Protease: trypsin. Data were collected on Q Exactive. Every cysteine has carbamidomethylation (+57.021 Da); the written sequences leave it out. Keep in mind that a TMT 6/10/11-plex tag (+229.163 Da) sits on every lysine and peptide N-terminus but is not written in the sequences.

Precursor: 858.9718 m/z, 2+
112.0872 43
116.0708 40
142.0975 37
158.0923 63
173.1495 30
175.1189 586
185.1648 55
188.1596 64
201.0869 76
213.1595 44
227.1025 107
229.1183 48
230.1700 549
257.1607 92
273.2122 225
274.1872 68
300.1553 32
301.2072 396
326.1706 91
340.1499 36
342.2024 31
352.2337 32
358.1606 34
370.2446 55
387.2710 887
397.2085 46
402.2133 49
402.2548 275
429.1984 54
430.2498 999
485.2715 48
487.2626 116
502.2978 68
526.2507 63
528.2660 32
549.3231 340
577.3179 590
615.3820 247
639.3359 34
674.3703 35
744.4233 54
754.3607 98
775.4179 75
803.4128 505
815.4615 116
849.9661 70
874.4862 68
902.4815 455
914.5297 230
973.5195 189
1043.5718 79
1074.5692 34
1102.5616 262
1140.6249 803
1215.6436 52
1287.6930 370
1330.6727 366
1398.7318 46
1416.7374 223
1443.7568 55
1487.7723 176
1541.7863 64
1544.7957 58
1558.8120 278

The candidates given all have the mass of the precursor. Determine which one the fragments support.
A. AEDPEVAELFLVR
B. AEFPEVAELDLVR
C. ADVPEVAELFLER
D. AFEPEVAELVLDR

B; AEFPEVAELDLVR.

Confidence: confident, 99%
Interpreted peaks:
- 112.0872: immonium R-NH3
- 158.0923: y1-NH3+
- 175.1189: y1+
- 185.1648: int LV-CO
- 201.0869: int AE
- 213.1595: int LV
- 227.1025: int PE
- 229.1183: int EV
- 230.1700: whole tag
- 257.1607: y2-NH3+
- 273.2122: a1+
- 274.1872: y2+
- 300.1553: int EVA
- 301.2072: b1+
- 326.1706: int PEV
- 340.1499: int ELD-H2O
- 342.2024: int LDL
- 358.1606: int ELD
- 370.2446: y3-NH3+
- 387.2710: y3+
- 397.2085: int PEVA
- 402.2548: a2+
- 429.1984: int EVAE
- 430.2498: b2+
- 485.2715: y4-NH3+
- 502.2978: y4+
- 526.2507: int PEVAE
- 549.3231: a3+
- 577.3179: b3+
- 615.3820: y5+
- 639.3359: int PEVAEL
- 674.3703: b4+
- 744.4233: y6+
- 775.4179: a5+
- 803.4128: b5+
- 815.4615: y7+
- 849.9661: precursor-H2O++
- 874.4862: a6+
- 902.4815: b6+
- 914.5297: y8+
- 973.5195: b7+
- 1043.5718: y9+
- 1074.5692: a8+
- 1102.5616: b8+
- 1140.6249: y10+
- 1215.6436: b9+
- 1287.6930: y11+
- 1330.6727: b10+
- 1398.7318: y12-H2O+
- 1416.7374: y12+
- 1443.7568: b11+